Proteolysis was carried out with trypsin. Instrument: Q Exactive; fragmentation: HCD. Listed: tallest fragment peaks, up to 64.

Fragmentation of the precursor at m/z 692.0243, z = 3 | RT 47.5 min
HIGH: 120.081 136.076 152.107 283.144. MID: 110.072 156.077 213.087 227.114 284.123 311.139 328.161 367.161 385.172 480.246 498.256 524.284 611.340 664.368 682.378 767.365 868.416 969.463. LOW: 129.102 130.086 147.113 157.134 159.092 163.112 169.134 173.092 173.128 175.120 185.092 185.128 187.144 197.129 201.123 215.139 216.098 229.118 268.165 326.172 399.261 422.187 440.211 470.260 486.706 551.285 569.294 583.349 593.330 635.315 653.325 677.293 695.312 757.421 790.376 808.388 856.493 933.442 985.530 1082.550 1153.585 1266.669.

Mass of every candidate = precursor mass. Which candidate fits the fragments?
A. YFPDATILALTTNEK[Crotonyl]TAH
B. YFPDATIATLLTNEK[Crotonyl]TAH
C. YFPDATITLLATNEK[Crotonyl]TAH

Answer: A, YFPDATILALTTNEK[Crotonyl]TAH.

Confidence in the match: 90%
Annotation: H immonium (110.072) | F immonium (120.081) | Y immonium (136.076) | y1 (156.077) | internal LA-CO (157.134) | internal AT (173.092) | internal PD-CO (185.092) | internal LA (185.128) | internal TI-CO (187.144) | internal TI-H2O (197.129) | internal PD (213.087) | internal TI (215.139) | internal TN (216.098) | y2 (227.114) | a2 (283.144) | internal PDA (284.123) | b2 (311.139) | internal EK[Crotonyl] (326.172) | y3 (328.161) | internal PDAT (385.172) | internal ATIL (399.261) | internal NEK[Crotonyl] (440.211) | internal EK[Crotonyl]TA (498.256) | y4 (524.284) | internal PDATIL (611.340) | y5-H2O (635.315) | y5 (653.325) | b6-H2O (677.293) | y6 (767.365) | b7-H2O (790.376) | b7 (808.388) | y7 (868.416) | y8 (969.463) | y9 (1082.550) | y10 (1153.585) | y11 (1266.669)